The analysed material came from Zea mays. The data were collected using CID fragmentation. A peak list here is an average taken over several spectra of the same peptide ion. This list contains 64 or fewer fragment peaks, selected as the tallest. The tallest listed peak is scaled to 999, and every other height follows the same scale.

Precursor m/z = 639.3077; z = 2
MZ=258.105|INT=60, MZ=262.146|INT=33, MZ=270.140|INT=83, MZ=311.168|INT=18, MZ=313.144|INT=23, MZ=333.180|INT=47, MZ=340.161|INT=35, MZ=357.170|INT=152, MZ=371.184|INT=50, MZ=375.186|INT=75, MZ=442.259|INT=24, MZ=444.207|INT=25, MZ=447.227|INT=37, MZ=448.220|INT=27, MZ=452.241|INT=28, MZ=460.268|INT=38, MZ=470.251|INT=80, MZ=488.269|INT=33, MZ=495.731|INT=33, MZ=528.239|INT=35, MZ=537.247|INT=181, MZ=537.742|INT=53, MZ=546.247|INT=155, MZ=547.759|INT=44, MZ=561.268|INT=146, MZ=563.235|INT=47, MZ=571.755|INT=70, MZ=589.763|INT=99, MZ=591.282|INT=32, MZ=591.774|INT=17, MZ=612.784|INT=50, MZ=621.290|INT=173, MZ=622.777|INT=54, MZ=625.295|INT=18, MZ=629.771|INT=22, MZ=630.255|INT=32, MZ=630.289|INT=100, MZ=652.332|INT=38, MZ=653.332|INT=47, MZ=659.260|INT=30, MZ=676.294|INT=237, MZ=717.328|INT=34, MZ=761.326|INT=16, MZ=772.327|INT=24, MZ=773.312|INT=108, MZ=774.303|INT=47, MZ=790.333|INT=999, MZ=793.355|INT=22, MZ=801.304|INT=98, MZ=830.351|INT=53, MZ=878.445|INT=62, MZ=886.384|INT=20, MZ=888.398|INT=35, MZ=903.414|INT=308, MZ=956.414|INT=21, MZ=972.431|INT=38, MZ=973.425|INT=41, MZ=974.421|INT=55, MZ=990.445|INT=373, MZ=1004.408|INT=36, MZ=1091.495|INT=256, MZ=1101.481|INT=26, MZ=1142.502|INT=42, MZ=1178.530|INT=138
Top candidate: VSTSINDNNASR [almost certain]
Mods: none
Molecular formula: C49H84N18O22
Matched intensity: 74%
Bond coverage: 10 of 11
Ion assignments: y2 (262.146); b3-H2O (270.140); y3 (333.180); b4-H2O (357.170); b4 (375.186); y4 (447.227); a5 (460.268); b5-H2O (470.251); b5 (488.269); y9(2+) (495.731); y10-H2O(2+) (537.247); y10-NH3(2+) (537.742); y10(2+) (546.247); y5 (561.268); y11(2+) (589.763); precursor-H2O(2+) (630.289); y6-NH3 (659.260); y6 (676.294); b7 (717.328); y7-H2O (772.327); y7-NH3 (773.312); y7-NH3 isotope (774.303); y7 (790.333); y8-NH3 (886.384); y8 (903.414); y9-H2O (972.431); y9-NH3 (973.425); y9 (990.445); y10 (1091.495); y11 (1178.530)